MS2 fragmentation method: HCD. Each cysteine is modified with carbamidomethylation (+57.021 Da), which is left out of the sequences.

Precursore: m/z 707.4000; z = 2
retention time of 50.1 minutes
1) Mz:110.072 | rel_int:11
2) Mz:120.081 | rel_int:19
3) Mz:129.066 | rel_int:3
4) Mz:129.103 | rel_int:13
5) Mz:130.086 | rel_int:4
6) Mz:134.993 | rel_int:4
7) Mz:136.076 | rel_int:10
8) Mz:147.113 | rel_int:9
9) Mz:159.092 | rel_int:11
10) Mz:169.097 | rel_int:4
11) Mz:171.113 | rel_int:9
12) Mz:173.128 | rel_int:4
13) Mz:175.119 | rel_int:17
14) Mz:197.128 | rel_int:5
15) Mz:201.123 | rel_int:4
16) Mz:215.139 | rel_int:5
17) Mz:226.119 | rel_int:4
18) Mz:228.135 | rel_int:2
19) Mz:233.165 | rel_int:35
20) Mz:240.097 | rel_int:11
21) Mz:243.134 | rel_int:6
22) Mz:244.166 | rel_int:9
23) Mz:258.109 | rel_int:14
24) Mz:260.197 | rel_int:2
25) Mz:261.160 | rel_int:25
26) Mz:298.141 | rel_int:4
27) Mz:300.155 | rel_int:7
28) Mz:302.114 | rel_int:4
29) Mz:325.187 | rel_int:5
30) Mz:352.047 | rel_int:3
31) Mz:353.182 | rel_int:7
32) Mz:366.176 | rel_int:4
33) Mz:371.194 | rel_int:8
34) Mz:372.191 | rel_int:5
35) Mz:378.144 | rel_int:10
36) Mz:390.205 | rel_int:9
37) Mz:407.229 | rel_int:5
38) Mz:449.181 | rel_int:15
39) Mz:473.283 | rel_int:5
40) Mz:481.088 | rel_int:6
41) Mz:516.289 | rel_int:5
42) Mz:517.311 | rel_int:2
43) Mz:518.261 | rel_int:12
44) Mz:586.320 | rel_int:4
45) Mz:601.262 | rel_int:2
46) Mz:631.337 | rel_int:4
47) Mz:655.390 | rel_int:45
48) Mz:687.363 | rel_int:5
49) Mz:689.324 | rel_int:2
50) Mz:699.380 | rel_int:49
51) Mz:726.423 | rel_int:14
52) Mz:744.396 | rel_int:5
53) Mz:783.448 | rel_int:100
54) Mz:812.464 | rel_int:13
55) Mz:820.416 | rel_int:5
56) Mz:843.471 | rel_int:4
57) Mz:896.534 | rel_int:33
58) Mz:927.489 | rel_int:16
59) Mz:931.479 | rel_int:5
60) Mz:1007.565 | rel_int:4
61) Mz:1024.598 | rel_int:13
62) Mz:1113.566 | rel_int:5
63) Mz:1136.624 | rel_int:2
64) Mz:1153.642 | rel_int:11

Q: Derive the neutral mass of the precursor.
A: The value is 1412.785 Da, the product of (m/z − 1.00728) and 2.

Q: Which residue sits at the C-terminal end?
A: Arginine (R)

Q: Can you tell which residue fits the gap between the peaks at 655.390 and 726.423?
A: Gap 71.033: alanine (A), residue mass 71.037.

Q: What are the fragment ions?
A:
  175.119 y1
  655.390 y6
  726.423 y7
  783.448 y8
  896.534 y9
  1024.598 y10
  1153.642 y11
  261.160 b2
  390.205 b3
  518.261 b4
  1007.565 y10-NH3
  1136.624 y11-NH3
  372.191 b3-H2O
  233.165 a2
  129.066 int. GA
  169.097 int. AP
  171.113 int. IG
  215.139 int. LE-CO
  226.119 int. PQ
  240.097 int. EQ-H2O
  243.134 int. LE
  258.109 int. EQ
  353.182 int. LEQ-H2O
  371.194 int. LEQ
  120.081 imm(F)

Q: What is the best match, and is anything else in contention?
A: FLEQIGAPQAALR, probability 99%

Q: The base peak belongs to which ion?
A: m/z 783.448 represents y8, namely the last 8 residues (GAPQAALR), charge 1+.

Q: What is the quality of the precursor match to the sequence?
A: Error +5.5 ppm vs. calculated m/z 707.3961.

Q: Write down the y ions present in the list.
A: y1, y6, y7, y8, y9, y10 and y11.